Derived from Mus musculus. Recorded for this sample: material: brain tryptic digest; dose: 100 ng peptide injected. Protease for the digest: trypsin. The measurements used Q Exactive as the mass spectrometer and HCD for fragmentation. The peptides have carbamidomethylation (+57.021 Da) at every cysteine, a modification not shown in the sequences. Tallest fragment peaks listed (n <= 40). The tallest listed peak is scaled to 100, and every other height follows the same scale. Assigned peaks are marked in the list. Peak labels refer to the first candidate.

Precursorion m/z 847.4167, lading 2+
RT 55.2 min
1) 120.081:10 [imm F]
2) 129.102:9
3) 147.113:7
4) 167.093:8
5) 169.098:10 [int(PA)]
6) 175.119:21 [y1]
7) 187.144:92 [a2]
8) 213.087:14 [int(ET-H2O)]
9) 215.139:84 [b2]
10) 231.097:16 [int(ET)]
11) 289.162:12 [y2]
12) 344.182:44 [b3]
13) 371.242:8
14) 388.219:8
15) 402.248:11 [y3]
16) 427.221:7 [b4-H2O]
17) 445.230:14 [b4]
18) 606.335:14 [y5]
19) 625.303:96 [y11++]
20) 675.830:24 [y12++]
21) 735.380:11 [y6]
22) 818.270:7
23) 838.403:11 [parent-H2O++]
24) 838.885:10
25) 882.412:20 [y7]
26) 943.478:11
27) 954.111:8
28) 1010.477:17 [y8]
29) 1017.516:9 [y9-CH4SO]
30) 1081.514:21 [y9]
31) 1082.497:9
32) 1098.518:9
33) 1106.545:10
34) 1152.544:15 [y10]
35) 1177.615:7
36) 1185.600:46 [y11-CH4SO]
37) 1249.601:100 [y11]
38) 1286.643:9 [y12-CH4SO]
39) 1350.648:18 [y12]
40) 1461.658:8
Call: TLETPAAQM(+15.99)EGFLNR [confident]
Theoretical neutral mass: 1692.8141 Da | Bond coverage: 12 of 14 | Protein match: Spectrin beta chain, non-erythrocytic 1 (Sptbn1, Q62261) | Location: 2191-2205 | Observed mass: 1692.819 Da